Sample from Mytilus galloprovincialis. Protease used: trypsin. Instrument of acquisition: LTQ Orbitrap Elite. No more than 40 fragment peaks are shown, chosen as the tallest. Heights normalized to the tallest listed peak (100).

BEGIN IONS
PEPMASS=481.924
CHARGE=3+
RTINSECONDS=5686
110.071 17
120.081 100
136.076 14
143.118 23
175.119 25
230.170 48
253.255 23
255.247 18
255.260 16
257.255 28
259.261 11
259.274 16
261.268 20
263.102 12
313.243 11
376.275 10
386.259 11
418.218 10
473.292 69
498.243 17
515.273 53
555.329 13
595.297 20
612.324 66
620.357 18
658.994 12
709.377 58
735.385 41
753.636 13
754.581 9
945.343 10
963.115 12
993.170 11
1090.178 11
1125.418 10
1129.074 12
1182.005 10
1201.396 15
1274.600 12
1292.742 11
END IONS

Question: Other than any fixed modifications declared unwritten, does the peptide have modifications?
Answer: Yes. Reportable: a TMT 6/10/11-plex tag on K2.

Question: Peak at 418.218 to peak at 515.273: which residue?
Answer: Taking the difference yields 97.055, in agreement with proline (P), residue mass 97.053.

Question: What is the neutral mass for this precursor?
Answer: By the relation M = (m/z − 1.00728) × 3, M is 1442.750 Da.

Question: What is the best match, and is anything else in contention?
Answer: {"DK[TMT6plex]FDPPPGWR": 0.99}

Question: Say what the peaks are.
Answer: 175.119 y1 | 418.218 y3 | 515.273 y4 | 612.324 y5 | 709.377 y6 | 473.292 b2 | 620.357 b3 | 735.385 b4 | 498.243 y4-NH3 | 595.297 y5-NH3 | 263.102 FD internal | 120.081 Imm-F | 230.170 tag ion

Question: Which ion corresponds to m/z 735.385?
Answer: Assignment for m/z 735.385: b4, i.e. the first 4 residues (DKFD), charge 1+.

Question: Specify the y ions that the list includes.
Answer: y1, y3, y4, y5 and y6.